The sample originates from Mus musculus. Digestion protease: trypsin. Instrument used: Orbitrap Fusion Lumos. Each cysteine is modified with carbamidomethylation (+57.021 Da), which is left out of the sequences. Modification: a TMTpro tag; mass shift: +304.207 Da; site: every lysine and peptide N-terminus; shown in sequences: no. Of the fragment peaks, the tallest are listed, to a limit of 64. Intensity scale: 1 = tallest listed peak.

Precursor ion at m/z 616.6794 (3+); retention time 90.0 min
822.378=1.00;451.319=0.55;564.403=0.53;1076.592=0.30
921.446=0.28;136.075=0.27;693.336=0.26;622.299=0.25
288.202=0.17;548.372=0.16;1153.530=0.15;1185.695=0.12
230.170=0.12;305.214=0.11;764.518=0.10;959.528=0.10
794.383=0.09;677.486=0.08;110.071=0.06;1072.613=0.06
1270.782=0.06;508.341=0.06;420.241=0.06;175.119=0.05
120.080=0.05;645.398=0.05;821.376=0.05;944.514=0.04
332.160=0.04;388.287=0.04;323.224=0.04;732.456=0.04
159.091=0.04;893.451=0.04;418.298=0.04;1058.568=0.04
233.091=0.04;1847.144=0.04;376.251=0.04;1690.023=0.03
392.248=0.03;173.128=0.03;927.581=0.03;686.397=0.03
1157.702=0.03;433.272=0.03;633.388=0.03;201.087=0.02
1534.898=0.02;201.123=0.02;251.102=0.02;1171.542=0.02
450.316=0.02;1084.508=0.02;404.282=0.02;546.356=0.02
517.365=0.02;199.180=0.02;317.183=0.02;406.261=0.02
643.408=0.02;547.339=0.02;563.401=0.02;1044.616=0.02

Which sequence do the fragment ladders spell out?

A precursor at m/z 616.6794 with charge 3+ means a neutral mass of 1847.016 Da.

For the y series, read from the C-terminus and start from water plus a proton (19.018):
y1 451.319: +432.301 = K(+304.21)
y2 564.403: +113.084 = L/I
y3 677.486: +113.083 = L/I
y4 764.518: +87.032 = S
y5 927.581: +163.063 = Y
Last y -> MH+ (whole peptide): 920.44 = an unread stretch

b series, read from the N-terminus, beginning at a proton (1.007):
b1 420.241: +419.234 = D with the terminal +304.21
b3 622.299: +202.058 = a gap (could be A + M, or D + S, in either order)
b4 693.336: +71.037 = A
b5 822.378: +129.042 = E
b6 921.446: +99.068 = V
b7 1084.508: +163.062 = Y
b8 1171.542: +87.034 = S
The whole peptide (MH+ - H2O) lies 658.47 above the last b ion, matching an unread stretch

Sequence with mass gaps: D<202.058>AEVYSLLK. L stands for leucine or isoleucine, which have the same mass.

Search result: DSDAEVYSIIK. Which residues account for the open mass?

- SD: calculated 202.059, observed 202.058
Calculated mass 1847.017 Da; observed 1847.016 Da.

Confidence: firm, 99%
Matched peaks: 822.378 -> b5, 451.319 -> y1, 564.403 -> y2, 921.446 -> b6, 136.075 -> imm(Y), 693.336 -> b4, 622.299 -> b3, 1153.530 -> b8-H2O, 305.214 -> tag ion, 764.518 -> y4, 794.383 -> a5, 677.486 -> y3, 420.241 -> b1, 893.451 -> a6, 233.091 -> int(YS-H2O), 392.248 -> a1, 173.128 -> int(SI-CO), 927.581 -> y5, 201.087 -> int(AE), 201.123 -> int(SI), 251.102 -> int(YS), 1171.542 -> b8, 1084.508 -> b7